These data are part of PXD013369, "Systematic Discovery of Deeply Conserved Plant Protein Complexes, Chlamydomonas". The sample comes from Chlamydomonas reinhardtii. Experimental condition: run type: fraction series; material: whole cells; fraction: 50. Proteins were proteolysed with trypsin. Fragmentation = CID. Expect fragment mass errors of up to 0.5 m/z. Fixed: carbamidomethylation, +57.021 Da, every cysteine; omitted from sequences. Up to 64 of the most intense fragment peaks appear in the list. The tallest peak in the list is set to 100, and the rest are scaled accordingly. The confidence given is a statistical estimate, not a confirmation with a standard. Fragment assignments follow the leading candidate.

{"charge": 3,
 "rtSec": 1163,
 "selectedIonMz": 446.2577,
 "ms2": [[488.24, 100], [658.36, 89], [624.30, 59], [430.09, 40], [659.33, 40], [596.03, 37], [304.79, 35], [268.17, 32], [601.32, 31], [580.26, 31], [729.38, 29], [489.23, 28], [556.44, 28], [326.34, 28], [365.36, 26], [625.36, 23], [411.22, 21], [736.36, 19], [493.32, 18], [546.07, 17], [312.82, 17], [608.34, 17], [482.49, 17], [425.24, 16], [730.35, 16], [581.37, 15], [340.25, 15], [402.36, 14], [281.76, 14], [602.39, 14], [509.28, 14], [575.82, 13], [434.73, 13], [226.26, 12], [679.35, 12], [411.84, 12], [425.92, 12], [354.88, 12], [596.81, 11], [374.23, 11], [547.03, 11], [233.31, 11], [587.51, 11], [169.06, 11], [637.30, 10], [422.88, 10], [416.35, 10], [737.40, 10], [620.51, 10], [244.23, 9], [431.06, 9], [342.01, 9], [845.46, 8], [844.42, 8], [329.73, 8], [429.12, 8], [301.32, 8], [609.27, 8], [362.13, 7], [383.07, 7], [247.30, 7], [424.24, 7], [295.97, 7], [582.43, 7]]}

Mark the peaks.
226.26 b2, 247.30 b5^2+, 301.32 y5^2+, 304.79 b6^2+, 329.73 y6^2+, 340.25 b7^2+, 365.36 y7^2+, 374.23 y3, 416.35 b9-H2O^2+, 422.88 y8^2+, 425.24 b9^2+, 482.49 b10^2+, 488.24 y4, 489.23 y4 13C, 493.32 b5, 556.44 y11^2+, 596.03 b12^2+, 601.32 y5, 602.39 y5 13C, 608.34 b6, 609.27 b6 13C, 620.51 y12^2+, 658.36 y6, 659.33 y6 13C, 679.35 b7, 729.38 y7, 730.35 y7 13C, 736.36 b8, 737.40 b8 13C, 844.42 y8

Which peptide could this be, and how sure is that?
PKPAVDAGINVQK (90%); YLDTSRLLSLR (5%)